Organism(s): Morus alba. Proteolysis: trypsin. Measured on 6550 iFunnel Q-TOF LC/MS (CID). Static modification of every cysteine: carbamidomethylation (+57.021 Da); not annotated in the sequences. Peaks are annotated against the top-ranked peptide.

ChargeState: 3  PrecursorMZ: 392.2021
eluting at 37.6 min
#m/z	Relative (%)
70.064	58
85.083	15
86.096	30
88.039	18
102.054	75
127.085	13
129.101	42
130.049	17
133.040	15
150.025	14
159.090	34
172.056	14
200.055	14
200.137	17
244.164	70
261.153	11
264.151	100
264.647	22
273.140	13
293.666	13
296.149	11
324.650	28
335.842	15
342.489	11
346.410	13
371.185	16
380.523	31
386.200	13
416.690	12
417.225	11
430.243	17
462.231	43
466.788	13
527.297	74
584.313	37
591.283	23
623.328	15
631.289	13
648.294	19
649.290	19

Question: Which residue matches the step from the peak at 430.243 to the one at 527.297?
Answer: Observed difference: 97.054. Matching residue: proline (P). Residue mass: 97.053.

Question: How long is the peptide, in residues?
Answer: 10 residues long.

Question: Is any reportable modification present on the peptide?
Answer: Nope.

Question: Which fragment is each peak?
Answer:
m/z 244.164: y2 +PK
m/z 430.243: y3 +W
m/z 527.297: y4 +P
m/z 264.151: y4^2
m/z 584.313: y5 +G
m/z 200.137: b2 +KA
m/z 462.231: b4 +FD
m/z 648.294: b6 +EG
m/z 324.650: b6^2
m/z 129.101: y1-H2O
m/z 386.200: parent-H2O^3
m/z 70.064: immonium P
m/z 88.039: immonium D
m/z 102.054: immonium E
m/z 159.090: immonium W

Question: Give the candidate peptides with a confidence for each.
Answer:
1) KAFDEGPWPK: 99%

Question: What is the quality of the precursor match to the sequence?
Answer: The expected m/z is 392.2012, making the error +2.2 ppm.

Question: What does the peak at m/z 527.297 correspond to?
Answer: For m/z 527.297, the assignment is y4: the last 4 residues (PWPK), charge 1+.

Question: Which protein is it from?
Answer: aldehyde dehydrogenase (NAD(+)) (L484_014994, W9RMT5, Morus notabilis), residues 114 to 123 (other genes whose proteins hold it: 1).

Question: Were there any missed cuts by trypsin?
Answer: 1, after K1.